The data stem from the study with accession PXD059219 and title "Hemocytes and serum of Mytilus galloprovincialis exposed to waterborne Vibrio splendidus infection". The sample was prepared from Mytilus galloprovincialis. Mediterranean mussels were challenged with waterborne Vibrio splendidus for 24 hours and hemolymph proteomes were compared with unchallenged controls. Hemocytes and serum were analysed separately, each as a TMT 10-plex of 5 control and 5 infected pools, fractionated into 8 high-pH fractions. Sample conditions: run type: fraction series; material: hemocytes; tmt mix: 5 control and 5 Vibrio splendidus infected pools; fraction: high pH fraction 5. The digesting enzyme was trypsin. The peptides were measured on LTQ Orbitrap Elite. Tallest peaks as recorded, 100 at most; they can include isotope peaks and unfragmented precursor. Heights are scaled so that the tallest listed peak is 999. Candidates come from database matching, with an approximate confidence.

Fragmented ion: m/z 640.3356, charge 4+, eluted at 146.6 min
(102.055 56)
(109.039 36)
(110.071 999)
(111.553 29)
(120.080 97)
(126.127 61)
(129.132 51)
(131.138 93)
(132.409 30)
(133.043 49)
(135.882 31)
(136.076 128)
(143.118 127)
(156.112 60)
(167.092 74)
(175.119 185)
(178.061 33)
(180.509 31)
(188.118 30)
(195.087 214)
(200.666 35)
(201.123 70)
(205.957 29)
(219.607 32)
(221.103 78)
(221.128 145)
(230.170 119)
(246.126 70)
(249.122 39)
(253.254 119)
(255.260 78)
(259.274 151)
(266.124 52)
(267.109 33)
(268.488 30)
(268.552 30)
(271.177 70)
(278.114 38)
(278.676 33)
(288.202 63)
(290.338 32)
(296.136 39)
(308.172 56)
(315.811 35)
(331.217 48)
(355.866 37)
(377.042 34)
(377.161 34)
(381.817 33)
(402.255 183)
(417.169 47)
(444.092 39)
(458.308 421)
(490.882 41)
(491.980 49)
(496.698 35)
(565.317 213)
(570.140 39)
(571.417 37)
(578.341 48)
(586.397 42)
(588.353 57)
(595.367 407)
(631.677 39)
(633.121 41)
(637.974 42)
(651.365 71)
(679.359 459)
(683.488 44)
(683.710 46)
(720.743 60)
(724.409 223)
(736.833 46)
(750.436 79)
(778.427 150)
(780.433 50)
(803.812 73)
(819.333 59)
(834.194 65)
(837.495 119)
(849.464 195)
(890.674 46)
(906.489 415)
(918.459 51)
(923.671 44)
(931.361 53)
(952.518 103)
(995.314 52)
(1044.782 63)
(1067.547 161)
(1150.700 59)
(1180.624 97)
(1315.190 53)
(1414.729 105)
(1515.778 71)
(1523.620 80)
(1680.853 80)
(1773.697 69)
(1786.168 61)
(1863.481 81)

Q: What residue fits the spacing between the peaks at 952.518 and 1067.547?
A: The gap amounts to 115.029; the matching residue is aspartate (D) at residue mass 115.027.

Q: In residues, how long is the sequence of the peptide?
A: 21 residues long.

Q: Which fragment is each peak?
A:
175.119: y_1
288.202: y_2
458.308: y_4
595.367: y_5
724.409: y_6
837.495: y_7
952.518: y_8
1067.547: y_9
1180.624: y_10
1414.729: y_12
1515.778: y_13
331.217: b_1
402.255: b_2
565.317: b_3
679.359: b_4
778.427: b_5
849.464: b_6
906.489: b_7
271.177: y_2-NH3
578.341: y_5-NH3
651.365: a_4
750.436: a_5
167.092: GH-CO internal
195.087: GH internal
201.123: SL internal
221.128: TF-CO internal
249.122: TF internal
266.124: AGH internal
267.109: EH internal
278.114: YN internal
296.136: GHT internal
308.172: HGI internal
102.055: Imm-E
110.071: Imm-H
120.080: Imm-F
136.076: Imm-Y
230.170: tag ion
126.127: reporter ion
129.132: reporter ion
131.138: reporter ion

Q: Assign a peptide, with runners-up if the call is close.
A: (tmt)-TAYNVAGHTFSLDDIEHGILR
Certainty: confident

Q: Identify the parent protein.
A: DUF547 domain-containing protein (MGAL_10B021965, A0A8B6DRI5), residues 39 to 59.

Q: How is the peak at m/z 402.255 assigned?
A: mz=402.255; ion=b_2; description=the first 2 residues (TA), charge 1+

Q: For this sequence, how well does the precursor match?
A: Theoretical m/z = 640.3355, thus error = +0.2 ppm.

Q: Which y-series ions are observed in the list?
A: y1, y2, y4, y5, y6, y7, y8, y9, y10, y12 and y13.